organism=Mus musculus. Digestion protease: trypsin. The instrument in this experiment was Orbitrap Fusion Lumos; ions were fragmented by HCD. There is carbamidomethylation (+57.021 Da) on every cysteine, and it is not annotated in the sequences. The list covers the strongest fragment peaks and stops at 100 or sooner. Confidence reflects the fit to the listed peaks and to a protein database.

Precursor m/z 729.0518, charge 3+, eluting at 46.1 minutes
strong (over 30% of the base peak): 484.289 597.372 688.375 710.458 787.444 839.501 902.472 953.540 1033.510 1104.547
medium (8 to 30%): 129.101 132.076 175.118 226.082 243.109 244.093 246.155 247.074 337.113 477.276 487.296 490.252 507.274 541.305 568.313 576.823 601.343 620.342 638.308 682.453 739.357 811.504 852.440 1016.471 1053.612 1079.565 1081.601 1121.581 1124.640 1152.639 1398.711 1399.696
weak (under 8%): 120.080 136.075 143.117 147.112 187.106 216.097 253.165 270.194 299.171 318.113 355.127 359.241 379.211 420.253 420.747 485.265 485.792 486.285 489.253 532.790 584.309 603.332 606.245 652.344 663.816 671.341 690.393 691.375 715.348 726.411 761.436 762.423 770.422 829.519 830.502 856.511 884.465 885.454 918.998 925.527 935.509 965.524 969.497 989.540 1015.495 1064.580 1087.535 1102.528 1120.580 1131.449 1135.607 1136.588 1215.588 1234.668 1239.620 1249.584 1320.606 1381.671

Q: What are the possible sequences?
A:
1. IRVDILENQAMDVSNQLAR | 0.99

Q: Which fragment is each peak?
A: 1033.510 [y9], 688.375 [y6], 902.472 [y8], 839.501 [b7], 710.458 [b6], 787.444 [y7], 597.372 [b5], 1104.547 [y10], 953.540 [b8], 484.289 [b4], 541.305 [b9^2], 601.343 [y5], 1152.639 [b10], 243.109 [internal NQ], 175.118 [y1], 226.082 [internal EN-H2O], 1081.601 [b9], 1398.711 [b12], 1124.640 [a10], 246.155 [y2], 576.823 [b10^2], 811.504 [a7], 244.093 [internal EN], 477.276 [b8^2], 247.074 [internal MD], 487.296 [y4], 1053.612 [a9], 568.313 [b10-NH3^2], 359.241 [y3], 420.253 [b7^2], 216.097 [internal EN-CO], 1135.607 [b10-NH3], 532.790 [b9-NH3^2], 884.465 [y8-H2O], 253.165 [b2-NH3], 187.106 [internal VS], 1381.671 [b12-NH3], 1064.580 [b9-NH3], 318.113 [internal AMD], 270.194 [b2], 770.422 [y7-NH3], 1015.495 [y9-H2O], 1215.588 [y11-NH3]

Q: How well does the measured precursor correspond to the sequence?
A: theoretical_mz=729.0513; error=+0.7 ppm.

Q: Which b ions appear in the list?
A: b2, b4, b5, b6, b7, b8, b9, b10 and b12.